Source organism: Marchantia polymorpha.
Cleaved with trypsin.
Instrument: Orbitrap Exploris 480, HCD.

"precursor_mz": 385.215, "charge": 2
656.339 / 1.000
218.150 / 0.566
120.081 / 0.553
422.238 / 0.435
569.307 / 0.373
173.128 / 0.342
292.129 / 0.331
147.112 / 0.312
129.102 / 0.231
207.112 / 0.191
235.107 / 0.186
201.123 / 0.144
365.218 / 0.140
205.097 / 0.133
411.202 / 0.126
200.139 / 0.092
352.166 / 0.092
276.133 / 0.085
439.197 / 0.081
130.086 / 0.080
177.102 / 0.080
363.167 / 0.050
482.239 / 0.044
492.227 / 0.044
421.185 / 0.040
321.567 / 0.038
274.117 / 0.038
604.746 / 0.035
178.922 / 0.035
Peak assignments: y1 at 147.112, y2 at 218.150, y3 at 365.218, y4 at 422.238, y5 at 569.307, y6 at 656.339, b2 at 201.123, y1-H2O at 129.102, y1-NH3 at 130.086, y2-H2O at 200.139, a2 at 173.128, FG-CO internal at 177.102, FG internal at 205.097, SF-CO internal at 207.112, SF internal at 235.107, SFG-H2O internal at 274.117, GFA internal at 276.133, SFG internal at 292.129, FGF internal at 352.166, SFGF internal at 439.197, immonium F at 120.081
Likeliest peptide: ISFGFAK
Confidence in the match: almost certain
Molecular formula: C38H56N8O9
Calculated mass: 768.4170 Da
Bond coverage: 6 of 6
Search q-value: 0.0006
Precursor neutral mass: 768.415 Da
Stretches of unproven order: none